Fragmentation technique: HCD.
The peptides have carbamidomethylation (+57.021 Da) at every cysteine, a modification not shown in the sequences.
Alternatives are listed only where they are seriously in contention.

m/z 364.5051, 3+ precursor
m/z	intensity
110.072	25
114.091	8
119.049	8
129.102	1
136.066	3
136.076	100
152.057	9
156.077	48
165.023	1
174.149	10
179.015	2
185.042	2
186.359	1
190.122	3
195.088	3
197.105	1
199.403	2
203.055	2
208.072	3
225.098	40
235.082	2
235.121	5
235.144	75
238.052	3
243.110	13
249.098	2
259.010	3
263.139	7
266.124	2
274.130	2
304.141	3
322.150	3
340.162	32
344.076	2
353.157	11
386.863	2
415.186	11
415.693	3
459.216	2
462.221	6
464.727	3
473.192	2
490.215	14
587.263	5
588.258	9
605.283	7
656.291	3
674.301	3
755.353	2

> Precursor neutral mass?
Neutral mass = 3 × (m/z − 1.00728) = 1090.493 Da.

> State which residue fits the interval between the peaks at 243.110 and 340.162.
gap=97.052; residue=proline (P); residue mass=97.053

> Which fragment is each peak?
mz,ion
156.077,y1 +H
243.110,y2 +S
340.162,y3 +P
605.283,y5 +QH
415.186,y7++ +SH
464.727,y8++ +V
263.139,b2 +YV
225.098,y2-H2O
322.150,y3-H2O
459.216,y4-H2O
587.263,y5-H2O
588.258,y5-NH3
235.144,a2
235.121,HP internal
266.124,HQ internal
353.157,SHQ internal
490.215,SHQH internal
110.072,imm H
136.076,imm Y

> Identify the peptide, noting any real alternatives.
YVSHQHPSH
Confidence: firm

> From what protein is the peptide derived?
Folliculin (FLCN, Q8NFG4), residues 106 to 114.